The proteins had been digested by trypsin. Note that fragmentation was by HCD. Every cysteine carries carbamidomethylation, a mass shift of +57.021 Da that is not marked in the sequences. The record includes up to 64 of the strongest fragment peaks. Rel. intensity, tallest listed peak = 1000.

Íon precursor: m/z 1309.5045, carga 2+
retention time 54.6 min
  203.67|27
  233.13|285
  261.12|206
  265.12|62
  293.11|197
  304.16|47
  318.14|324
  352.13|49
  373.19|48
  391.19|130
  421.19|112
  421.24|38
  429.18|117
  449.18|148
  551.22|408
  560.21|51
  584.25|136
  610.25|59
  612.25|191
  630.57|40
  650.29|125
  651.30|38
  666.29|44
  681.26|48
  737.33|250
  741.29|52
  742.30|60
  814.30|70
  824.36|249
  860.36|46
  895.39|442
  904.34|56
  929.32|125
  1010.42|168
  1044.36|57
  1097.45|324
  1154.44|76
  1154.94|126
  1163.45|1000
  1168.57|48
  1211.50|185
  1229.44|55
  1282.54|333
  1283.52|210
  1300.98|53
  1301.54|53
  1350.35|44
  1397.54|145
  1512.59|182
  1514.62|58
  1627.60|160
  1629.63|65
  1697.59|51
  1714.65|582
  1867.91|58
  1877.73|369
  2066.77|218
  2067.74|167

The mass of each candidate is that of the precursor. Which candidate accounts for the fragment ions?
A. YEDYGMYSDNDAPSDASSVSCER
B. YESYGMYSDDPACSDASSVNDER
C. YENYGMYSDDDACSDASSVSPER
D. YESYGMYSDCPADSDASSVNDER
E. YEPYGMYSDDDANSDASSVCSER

E
b and y ions matched to peaks: 11 for A, 3 for B, 3 for C, 3 for D and 23 for E.

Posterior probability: 99%
Peak labels: 1163.45: y21++, 1714.65: y16, 895.39: y8, 551.22: y4, 1877.73: y17, 1282.54: y12, 318.14: int PYG, 1097.45: y10, 233.13: int PY-CO, 737.33: y6, 824.36: y7, 261.12: int PY, 293.11: b2, 612.25: int PYGMY, 1211.50: y11, 1512.59: y14, 1010.42: y9, 2067.74: b19, 1627.60: y15, 449.18: int PYGM, 1397.54: y13, 391.19: y3, 1154.94: y21-NH3++, 650.29: y5, 1154.44: y21-H2O++, 814.30: y15++, 265.12: a2, 610.25: b5, 904.34: b7, 1300.98: parent-NH3++, 741.29: b6, 1697.59: y16-NH3, 352.13: int YGM, 373.19: y3-H2O, 304.16: y2